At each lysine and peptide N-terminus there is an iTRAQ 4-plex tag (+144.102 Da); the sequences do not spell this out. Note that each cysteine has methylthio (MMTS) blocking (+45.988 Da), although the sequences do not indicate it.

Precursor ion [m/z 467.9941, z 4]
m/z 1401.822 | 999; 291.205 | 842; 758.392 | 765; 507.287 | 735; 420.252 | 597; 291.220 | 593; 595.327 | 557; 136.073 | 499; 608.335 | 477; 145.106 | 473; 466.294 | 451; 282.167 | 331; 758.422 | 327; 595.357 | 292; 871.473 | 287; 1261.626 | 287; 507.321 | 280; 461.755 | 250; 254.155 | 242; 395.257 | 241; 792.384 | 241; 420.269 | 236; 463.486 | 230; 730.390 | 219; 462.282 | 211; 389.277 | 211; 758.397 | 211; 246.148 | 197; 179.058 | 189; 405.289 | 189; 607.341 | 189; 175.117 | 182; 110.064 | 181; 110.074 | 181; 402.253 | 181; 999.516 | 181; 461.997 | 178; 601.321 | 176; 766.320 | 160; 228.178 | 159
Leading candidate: HLAEYITSSDTSEK (99%)
PTMs: only the fixed ones
Molecular formula: C75[13C]6H129N19[15N]2O29
Calculated mass: 1867.9407 Da
Precursor mass error: +3.5 ppm
Intensity explained: 45%
Bonds covered: 10 of 13
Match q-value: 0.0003
Neutral mass: 1867.947 Da
Order not fixed by the main ion series: T7-D10
Interpreted peaks:
m/z 1401.822 | 999 [unknown]; 291.205 | 842 [unknown]; 758.392 | 765 [unknown]; 507.287 | 735 [y3]; 420.252 | 597 [y2]; 291.220 | 593 [y1]; 595.327 | 557 [b4]; 136.073 | 499 [imm(Y)]; 608.335 | 477 [y4]; 145.106 | 473 [unknown]; 466.294 | 451 [b3]; 282.167 | 331 [b1]; 758.422 | 327 [unknown]; 595.357 | 292 [unknown]; 871.473 | 287 [b6]; 1261.626 | 287 [b10]; 507.321 | 280 [unknown]; 461.755 | 250 [unknown]; 254.155 | 242 [unknown]; 395.257 | 241 [b2]; 792.384 | 241 [y6-18]; 420.269 | 236 [unknown]; 463.486 | 230 [precursor-18^4]; 730.390 | 219 [unknown]; 462.282 | 211 [unknown]; 389.277 | 211 [unknown]; 758.397 | 211 [b5]; 246.148 | 197 [unknown]; 179.058 | 189 [unknown]; 405.289 | 189 [unknown]; 607.341 | 189 [unknown]; 175.117 | 182 [unknown]; 110.064 | 181 [unknown]; 110.074 | 181 [imm(H)]; 402.253 | 181 [y2-18]; 999.516 | 181 [unknown]; 461.997 | 178 [unknown]; 601.321 | 176 [unknown]; 766.320 | 160 [unknown]; 228.178 | 159 [unknown]

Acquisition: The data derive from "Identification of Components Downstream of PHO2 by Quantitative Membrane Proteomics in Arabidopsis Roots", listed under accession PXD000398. Source organism: Arabidopsis thaliana. Sample details: material: root; fraction: SCX fraction 48. Digestion protease: trypsin. Source instrument: TripleTOF 5600.